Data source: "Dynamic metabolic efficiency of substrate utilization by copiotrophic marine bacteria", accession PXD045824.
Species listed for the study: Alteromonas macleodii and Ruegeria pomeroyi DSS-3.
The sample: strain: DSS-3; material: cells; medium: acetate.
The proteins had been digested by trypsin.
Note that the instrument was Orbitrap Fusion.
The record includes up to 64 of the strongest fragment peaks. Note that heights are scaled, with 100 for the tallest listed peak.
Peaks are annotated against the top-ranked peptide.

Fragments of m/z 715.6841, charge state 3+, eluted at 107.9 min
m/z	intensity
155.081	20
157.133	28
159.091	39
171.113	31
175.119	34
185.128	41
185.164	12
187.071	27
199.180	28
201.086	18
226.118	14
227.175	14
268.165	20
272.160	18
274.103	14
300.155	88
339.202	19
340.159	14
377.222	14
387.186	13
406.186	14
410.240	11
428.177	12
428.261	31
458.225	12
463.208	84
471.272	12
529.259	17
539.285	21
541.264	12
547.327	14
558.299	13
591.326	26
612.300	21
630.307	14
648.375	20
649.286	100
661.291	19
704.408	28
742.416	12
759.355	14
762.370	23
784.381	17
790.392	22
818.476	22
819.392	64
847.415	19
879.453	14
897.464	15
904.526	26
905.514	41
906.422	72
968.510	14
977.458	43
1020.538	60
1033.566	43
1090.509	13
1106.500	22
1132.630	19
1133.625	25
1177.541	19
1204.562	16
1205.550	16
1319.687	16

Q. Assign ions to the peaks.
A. y1 +R (175.119); y3 +C(cam)A (406.186); y4 +G (463.208); y5 +W (649.286); y6 +L (762.370); y7 +G (819.392); y8 +S (906.422); y9 +A (977.458); y10 +E (1106.500); y11 +A (1177.541); b2 +LA (185.128); b3 +S (272.160); b4 +D (387.186); b5 +A (458.225); b6 +A (529.259); b7 +T (630.307); b9 +PG (784.381); b10 +L (897.464); b11 +A (968.510); b7-H2O (612.300); b10-H2O (879.453); a2 (157.133); PG internal (155.081); GL internal (171.113); DA internal (187.071); AE internal (201.086); PGL internal (268.165); ASD internal (274.103); PGLA internal (339.202); PGLAA internal (410.240); PGLAAE internal (539.285); imm(W) (159.091)

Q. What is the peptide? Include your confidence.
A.
1. LASDAATPGLAAEASGLWGC(cam)AR [99%]

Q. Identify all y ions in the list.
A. y1, y3, y4, y5, y6, y7, y8, y9, y10 and y11.

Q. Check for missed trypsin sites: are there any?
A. No.

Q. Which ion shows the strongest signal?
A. m/z 649.286 is identified as y5, representing the last 5 residues (WGCAR), charge 1+.